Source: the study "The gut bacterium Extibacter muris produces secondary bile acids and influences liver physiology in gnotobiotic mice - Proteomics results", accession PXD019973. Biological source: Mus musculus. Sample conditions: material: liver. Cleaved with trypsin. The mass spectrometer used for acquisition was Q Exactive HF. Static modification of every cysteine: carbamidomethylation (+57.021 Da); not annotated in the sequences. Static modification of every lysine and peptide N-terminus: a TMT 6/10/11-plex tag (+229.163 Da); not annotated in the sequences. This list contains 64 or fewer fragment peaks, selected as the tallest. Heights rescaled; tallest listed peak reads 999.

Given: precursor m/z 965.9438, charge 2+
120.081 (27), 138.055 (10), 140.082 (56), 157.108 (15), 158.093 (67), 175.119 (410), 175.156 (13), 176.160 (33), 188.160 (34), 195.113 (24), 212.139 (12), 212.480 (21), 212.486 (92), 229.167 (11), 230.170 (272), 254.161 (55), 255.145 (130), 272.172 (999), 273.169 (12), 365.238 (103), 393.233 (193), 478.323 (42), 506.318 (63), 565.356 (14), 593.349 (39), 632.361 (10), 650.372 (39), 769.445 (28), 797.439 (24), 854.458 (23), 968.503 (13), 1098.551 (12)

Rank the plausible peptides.
YISGFGNECASEDPR
P(correct): 0.99

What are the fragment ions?
  120.081 imm F
  157.108 y1-H2O
  158.093 y1-NH3
  175.119 y1
  230.170 whole tag
  254.161 y2-H2O
  255.145 y2-NH3
  272.172 y2
  365.238 a1
  393.233 b1
  478.323 a2
  506.318 b2
  565.356 a3
  593.349 b3
  632.361 b4-H2O
  650.372 b4
  769.445 a5
  797.439 b5
  854.458 b6
  968.503 b7

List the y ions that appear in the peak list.
y1 and y2.